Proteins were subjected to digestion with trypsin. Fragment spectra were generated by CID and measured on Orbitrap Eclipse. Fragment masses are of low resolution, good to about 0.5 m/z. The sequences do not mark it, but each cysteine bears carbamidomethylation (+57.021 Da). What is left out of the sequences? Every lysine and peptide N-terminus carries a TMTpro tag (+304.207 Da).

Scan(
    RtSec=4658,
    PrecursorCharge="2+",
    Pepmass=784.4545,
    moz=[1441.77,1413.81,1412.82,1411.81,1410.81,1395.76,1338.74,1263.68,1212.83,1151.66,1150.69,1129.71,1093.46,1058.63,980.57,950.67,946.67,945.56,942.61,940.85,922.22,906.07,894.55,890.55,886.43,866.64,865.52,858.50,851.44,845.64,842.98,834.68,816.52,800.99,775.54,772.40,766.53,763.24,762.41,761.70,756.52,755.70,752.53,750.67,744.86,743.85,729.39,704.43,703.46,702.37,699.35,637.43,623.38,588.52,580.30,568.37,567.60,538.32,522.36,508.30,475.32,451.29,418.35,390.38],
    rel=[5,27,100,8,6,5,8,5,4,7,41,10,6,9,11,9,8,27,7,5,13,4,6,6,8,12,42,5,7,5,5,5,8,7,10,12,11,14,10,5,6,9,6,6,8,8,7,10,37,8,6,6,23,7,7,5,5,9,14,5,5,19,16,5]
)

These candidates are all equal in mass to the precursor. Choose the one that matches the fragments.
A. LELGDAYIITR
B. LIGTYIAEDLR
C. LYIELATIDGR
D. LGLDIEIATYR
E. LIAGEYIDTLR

D (LGLDIEIATYR). Matched fragment ions of the b and y series: 3 for A, 4 for B, 2 for C, 14 for D and 3 for E.

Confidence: very high, 99%
Peak identities:
a(1)+ 390.38
b(1)+ 418.35
b(2)+ 475.32
y(9)-H2O++ 538.32
b(3)+ 588.52
y(5)+ 623.38
b(4)+ 703.46
b(4)+ M+1 704.43
y(6)+ 752.53
parent-H2O++ 775.54
b(5)+ 816.52
y(7)+ 865.52
y(7)+ M+1 866.64
b(6)+ 945.56
b(6)+ M+1 946.67
y(8)+ 980.57
b(7)+ 1058.63
b(8)+ 1129.71
y(10)+ 1150.69
y(10)+ M+1 1151.66
b(9)-H2O+ 1212.83